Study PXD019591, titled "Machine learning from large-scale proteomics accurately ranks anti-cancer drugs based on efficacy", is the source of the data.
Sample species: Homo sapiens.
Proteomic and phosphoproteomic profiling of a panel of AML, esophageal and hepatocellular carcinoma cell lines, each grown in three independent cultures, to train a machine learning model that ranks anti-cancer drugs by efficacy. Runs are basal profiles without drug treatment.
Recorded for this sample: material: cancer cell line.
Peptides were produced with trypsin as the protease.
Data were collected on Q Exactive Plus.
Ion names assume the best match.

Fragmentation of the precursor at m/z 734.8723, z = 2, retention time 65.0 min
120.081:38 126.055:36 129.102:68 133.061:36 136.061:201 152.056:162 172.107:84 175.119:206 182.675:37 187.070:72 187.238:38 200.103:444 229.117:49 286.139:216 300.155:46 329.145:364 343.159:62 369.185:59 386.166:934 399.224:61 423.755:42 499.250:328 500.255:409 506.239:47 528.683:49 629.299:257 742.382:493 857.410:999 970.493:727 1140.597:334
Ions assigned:
m/z 175.119: y1
m/z 500.255: y4
m/z 629.299: y5
m/z 742.382: y6
m/z 857.410: y7
m/z 970.493: y8
m/z 1140.597: y10
m/z 200.103: b2
m/z 329.145: b3
m/z 386.166: b4
m/z 499.250: b5
m/z 369.185: y3-NH3
m/z 172.107: a2
m/z 187.070: internal EG
m/z 229.117: internal VE
m/z 286.139: internal VEG
m/z 300.155: internal EGL
m/z 399.224: internal VEGL
Peptide call: (carb)-GVEGLIDIENPNR (probable, 90%)
Modified residues: carbamylation on the N-terminus
Molecular formula: C61H101N19O23
Calculated monoisotopic mass: 1467.7318 Da
Share of listed intensity explained: 88%
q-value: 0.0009
Observed mass: 1467.730 Da
Order taken from the database: G1-V2, N10-N12